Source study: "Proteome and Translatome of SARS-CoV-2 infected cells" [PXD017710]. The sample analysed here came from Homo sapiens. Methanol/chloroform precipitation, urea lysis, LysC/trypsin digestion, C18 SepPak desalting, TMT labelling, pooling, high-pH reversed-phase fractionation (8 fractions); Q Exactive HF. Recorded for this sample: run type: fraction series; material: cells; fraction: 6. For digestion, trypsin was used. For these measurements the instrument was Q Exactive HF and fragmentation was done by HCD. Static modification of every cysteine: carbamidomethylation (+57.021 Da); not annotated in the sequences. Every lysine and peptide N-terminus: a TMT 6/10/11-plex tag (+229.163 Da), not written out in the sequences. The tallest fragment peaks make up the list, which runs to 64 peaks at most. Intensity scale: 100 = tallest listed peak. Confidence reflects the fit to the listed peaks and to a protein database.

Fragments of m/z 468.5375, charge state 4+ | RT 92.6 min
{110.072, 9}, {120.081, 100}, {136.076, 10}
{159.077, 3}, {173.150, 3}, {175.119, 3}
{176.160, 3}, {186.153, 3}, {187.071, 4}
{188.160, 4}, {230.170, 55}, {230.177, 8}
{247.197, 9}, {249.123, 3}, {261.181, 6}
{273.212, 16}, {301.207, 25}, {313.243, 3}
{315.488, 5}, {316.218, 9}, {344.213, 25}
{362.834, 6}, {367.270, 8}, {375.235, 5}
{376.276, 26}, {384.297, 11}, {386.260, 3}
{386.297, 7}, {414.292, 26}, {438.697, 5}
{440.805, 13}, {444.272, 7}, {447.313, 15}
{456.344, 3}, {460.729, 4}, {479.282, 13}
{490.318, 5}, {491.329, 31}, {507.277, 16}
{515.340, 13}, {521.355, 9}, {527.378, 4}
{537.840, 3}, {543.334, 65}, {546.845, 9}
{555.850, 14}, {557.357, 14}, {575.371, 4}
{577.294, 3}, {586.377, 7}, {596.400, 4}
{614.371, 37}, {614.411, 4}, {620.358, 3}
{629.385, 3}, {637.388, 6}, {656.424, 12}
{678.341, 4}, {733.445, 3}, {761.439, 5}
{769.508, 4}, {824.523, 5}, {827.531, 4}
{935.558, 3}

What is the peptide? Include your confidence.
ALEAFETFKK
Estimated probability: 99%
Close rivals: none

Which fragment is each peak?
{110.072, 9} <none>, {120.081, 100} <immonium F>, {136.076, 10} <none>
{159.077, 3} <none>, {173.150, 3} <none>, {175.119, 3} <none>
{176.160, 3} <none>, {186.153, 3} <none>, {187.071, 4} <none>
{188.160, 4} <none>, {230.170, 55} <tag ion>, {230.177, 8} <none>
{247.197, 9} <none>, {249.123, 3} <internal TF>, {261.181, 6} <none>
{273.212, 16} <a1>, {301.207, 25} <b1>, {313.243, 3} <none>
{315.488, 5} <none>, {316.218, 9} <none>, {344.213, 25} <none>
{362.834, 6} <none>, {367.270, 8} <y2++>, {375.235, 5} <none>
{376.276, 26} <y1>, {384.297, 11} <none>, {386.260, 3} <none>
{386.297, 7} <a2>, {414.292, 26} <b2>, {438.697, 5} <none>
{440.805, 13} <y3++>, {444.272, 7} <none>, {447.313, 15} <none>
{456.344, 3} <none>, {460.729, 4} <none>, {479.282, 13} <none>
{490.318, 5} <none>, {491.329, 31} <y4++>, {507.277, 16} <none>
{515.340, 13} <a3>, {521.355, 9} <none>, {527.378, 4} <none>
{537.840, 3} <none>, {543.334, 65} <b3>, {546.845, 9} <y5-H2O++>
{555.850, 14} <y5++>, {557.357, 14} <none>, {575.371, 4} <none>
{577.294, 3} <none>, {586.377, 7} <a4>, {596.400, 4} <none>
{614.371, 37} <b4>, {614.411, 4} <none>, {620.358, 3} <none>
{629.385, 3} <y6++>, {637.388, 6} <none>, {656.424, 12} <none>
{678.341, 4} <none>, {733.445, 3} <a5>, {761.439, 5} <b5>
{769.508, 4} <none>, {824.523, 5} <none>, {827.531, 4} <none>
{935.558, 3} <none>